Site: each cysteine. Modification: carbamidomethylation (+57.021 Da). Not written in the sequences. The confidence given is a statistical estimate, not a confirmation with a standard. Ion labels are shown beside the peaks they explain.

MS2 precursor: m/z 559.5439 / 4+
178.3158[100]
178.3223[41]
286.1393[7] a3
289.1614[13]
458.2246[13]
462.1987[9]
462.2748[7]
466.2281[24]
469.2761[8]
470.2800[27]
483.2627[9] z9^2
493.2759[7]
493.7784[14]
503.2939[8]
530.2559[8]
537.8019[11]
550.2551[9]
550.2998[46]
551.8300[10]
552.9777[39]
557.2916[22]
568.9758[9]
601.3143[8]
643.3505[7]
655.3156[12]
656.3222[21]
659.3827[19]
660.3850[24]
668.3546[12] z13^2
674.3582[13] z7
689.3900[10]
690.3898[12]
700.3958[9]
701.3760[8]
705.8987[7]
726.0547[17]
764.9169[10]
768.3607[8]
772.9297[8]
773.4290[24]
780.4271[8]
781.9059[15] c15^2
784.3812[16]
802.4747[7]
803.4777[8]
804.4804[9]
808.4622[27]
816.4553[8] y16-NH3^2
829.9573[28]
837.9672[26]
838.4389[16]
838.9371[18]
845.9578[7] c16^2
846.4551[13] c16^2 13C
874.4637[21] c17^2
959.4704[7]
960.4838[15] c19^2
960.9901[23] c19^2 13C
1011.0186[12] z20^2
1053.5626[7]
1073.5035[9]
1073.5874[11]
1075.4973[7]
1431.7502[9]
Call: TPDGTDALLAIADKYKGDGSVK
Certainty: 90%
Molecular formula: C97H159N25O35 | Calculated mass: 2234.1430 Da | Matched intensity: 16% | Bond coverage: 7 of 21

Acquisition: Digestion enzyme: trypsin. Tandem mass spectra were obtained by EThcD.